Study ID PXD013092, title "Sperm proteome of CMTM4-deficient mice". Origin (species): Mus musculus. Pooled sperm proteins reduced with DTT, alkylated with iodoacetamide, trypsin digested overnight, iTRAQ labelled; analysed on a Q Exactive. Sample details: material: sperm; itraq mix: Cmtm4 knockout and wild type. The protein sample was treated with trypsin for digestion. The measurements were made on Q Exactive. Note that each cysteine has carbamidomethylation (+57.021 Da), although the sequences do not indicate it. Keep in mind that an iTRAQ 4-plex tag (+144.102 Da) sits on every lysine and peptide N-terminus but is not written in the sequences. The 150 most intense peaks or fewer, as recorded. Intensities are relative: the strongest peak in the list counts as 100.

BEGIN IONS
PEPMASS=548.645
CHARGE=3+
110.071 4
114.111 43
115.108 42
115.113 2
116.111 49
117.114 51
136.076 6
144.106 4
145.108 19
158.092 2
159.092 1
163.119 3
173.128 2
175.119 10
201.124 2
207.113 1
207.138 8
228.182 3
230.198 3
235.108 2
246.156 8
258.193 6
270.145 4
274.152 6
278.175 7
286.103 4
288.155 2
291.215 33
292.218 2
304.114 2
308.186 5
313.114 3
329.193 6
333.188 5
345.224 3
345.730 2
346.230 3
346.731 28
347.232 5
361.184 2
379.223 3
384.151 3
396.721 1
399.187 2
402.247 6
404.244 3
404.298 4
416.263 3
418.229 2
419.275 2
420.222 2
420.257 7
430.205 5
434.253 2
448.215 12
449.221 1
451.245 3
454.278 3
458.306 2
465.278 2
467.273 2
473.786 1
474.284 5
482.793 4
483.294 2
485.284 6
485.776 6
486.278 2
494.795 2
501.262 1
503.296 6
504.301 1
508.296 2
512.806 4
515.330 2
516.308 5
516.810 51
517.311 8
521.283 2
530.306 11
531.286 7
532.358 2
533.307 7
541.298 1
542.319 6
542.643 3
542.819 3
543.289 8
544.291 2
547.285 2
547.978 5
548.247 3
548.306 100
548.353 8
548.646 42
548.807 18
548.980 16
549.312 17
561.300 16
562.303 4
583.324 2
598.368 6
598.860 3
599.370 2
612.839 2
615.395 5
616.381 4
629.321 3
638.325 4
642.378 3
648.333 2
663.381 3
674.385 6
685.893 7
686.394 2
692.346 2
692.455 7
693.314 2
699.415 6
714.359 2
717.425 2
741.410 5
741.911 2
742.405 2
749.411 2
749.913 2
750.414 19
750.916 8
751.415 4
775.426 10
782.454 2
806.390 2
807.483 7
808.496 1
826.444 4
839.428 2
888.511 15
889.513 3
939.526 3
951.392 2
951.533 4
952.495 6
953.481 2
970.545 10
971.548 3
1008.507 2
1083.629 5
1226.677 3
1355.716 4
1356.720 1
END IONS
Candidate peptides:
#1 ESSLLYDKEK | high, 99%
Formula: C65[13C]9H122N15[15N]3O23 | Matched intensity: 50% | Bonds covered: 9 of 9 | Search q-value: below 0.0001 | Residues whose order the peaks leave open: none
Fragment matches:
* 114.11 = tag reporter
* 115.11 = tag reporter
* 115.11 = tag reporter
* 116.11 = tag reporter
* 117.11 = tag reporter
* 136.08 = Imm-Y
* 145.11 = whole tag
* 246.16 = a1
* 270.15 = internal SSL-H2O
* 274.15 = b1
* 288.16 = internal SSL
* 291.22 = y1
* 292.22 = y1 13C
* 333.19 = a2
* 346.73 = y3++
* 347.23 = y3++ 13C
* 361.18 = b2
* 402.25 = y2-H2O
* 404.24 = y4++
* 420.22 = a3
* 420.26 = y2
* 430.21 = b3-H2O
* 448.22 = b3
* 449.22 = b3 13C
* 485.78 = y5++
* 486.28 = y5++ 13C
* 533.31 = a4
* 542.32 = y6++
* 542.64 = precursor-H2O+++
* 542.82 = y6++ 13C
* 543.29 = b4-H2O
* 544.29 = b4-H2O 13C
* 548.65 = precursor+++
* 548.98 = precursor+++ 13C
* 549.31 = precursor+++ 13C2
* 561.30 = b4
* 562.30 = b4 13C
* 598.86 = y7++
* 612.84 = b8++
* 642.38 = y8++
* 674.39 = b5
* 685.89 = y9++
* 686.39 = y9++ 13C
* 692.46 = y3
* 807.48 = y4
* 970.55 = y5
* 971.55 = y5 13C
* 1083.63 = y6